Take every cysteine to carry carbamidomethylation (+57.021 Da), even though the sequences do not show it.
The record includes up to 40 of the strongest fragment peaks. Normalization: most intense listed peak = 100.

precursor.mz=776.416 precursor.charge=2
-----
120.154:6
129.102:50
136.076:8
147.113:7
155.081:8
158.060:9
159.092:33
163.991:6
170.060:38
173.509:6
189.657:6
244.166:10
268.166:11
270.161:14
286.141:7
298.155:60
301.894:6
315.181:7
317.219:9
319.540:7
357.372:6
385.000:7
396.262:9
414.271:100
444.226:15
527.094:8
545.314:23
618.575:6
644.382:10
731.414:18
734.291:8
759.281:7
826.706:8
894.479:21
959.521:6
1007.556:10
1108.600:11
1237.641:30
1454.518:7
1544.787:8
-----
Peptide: WKETLYSVMPGLK (confidence 0.99)
Matched intensity: 70%
Cleavages seen: 10 of 12
Taxon: Bos taurus
Neutral mass: 1550.817 Da
Interpreted peaks:
* 414.271 = y4
* 298.155 = b2-NH3
* 129.102 = y1-H2O
* 159.092 = immonium W
* 1237.641 = y11
* 545.314 = y5
* 894.479 = y8
* 731.414 = y7
* 444.226 = b3
* 268.166 = PGL internal
* 1108.600 = y10
* 1007.556 = y9
* 644.382 = y6
* 317.219 = y3
* 396.262 = y4-H2O
* 136.076 = immonium Y
* 155.081 = PG internal
* 315.181 = b2
* 147.113 = y1

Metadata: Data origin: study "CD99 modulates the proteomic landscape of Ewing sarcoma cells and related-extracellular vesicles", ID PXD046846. The specimen is from Homo sapiens. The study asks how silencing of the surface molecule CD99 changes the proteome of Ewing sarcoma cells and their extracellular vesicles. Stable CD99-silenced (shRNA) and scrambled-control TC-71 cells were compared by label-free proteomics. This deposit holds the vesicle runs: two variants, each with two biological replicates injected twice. The protein sample was treated with trypsin for digestion. Instrument for these spectra: Q Exactive.